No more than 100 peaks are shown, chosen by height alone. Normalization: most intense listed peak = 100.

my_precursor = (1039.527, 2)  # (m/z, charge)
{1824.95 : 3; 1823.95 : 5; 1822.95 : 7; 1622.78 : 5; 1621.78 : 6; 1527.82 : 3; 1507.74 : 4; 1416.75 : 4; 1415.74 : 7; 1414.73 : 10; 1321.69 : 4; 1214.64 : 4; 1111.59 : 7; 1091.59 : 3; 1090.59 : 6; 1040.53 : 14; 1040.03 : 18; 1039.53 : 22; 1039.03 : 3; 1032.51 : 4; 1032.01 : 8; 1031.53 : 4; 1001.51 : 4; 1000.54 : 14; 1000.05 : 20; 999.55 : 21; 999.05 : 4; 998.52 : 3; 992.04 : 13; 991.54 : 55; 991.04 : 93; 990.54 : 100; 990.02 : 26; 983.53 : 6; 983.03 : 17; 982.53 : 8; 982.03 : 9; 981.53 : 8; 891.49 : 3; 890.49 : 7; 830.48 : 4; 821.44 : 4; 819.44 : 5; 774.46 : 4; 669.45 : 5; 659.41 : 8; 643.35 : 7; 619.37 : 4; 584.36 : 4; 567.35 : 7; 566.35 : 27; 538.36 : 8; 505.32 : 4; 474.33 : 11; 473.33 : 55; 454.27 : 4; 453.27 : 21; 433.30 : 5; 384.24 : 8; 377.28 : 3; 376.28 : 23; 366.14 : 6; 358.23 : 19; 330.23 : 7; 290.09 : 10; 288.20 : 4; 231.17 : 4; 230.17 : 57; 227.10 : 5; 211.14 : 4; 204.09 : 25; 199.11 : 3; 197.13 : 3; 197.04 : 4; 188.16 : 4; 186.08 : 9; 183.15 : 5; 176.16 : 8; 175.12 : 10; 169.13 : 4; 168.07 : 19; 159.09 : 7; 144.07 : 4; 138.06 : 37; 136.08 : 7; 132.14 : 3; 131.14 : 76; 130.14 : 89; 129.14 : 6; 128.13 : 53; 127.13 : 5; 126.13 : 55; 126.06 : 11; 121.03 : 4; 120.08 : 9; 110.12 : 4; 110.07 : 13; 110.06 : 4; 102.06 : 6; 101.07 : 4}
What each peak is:
* 376.28 = y1 +K[+229.1629]
* 473.33 = y2 +P
* 659.41 = y3 +W
* 819.44 = y4 +C[+57.0215]
* 890.49 = y5 +A
* 1414.73 = y10
* 1527.82 = y11 +L
* 384.24 = b2 +[+229.1629]-PG
* 1001.51 = y6-H2O
* 453.27 = b3-H3PO4
* 566.35 = b4-H3PO4
* 1321.69 = b11-H3PO4
* 1507.74 = b12-H3PO4
* 990.54 = precursor-H3PO4(2+)
* 1039.53 = precursor(2+)
* 102.06 = imm. E
* 159.09 = imm. W
* 230.17 = whole tag
* 126.13 = tag reporter
* 127.13 = tag reporter
* 128.13 = tag reporter
* 129.14 = tag reporter
* 130.14 = tag reporter
* 131.14 = tag reporter
* 132.14 = tag reporter 13C
* 231.17 = whole tag 13C
* 377.28 = y1 13C
* 454.27 = b3-H3PO4 13C
* 474.33 = y2 13C
* 567.35 = b4-H3PO4 13C
* 891.49 = y5 13C
* 991.04 = precursor-H3PO4(2+) 13C
* 991.54 = precursor-H3PO4(2+) 13C2
* 992.04 = precursor-H3PO4(2+) 13C3
* 1040.03 = precursor(2+) 13C
* 1040.53 = precursor(2+) 13C2
* 1415.74 = y10 13C
* 1416.75 = y10 13C2
Putative peptide: [+229.1629]-PGS[+79.9663]LPLNAEAC[+57.0215]WPK[+229.1629]
Confidence: 0.99
Mods: a TMT 6/10/11-plex tag on the N-terminus, phosphorylation on S3, carbamidomethylation on C11 and a TMT 6/10/11-plex tag on K14 | Bonds covered: 8 of 13 | Taxon: Mus musculus | Observed mass: 2077.039 Da | Order not fixed by the main ion series: P1-G2, P5-E9

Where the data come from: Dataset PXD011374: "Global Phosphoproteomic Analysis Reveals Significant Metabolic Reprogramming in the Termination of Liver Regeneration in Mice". In terms of species, the sample is from Mus musculus. Sample conditions: material: liver; extract: phosphopeptides (IMAC enrichment). Protease used: trypsin. Run on Q Exactive Plus, fragmented with HCD.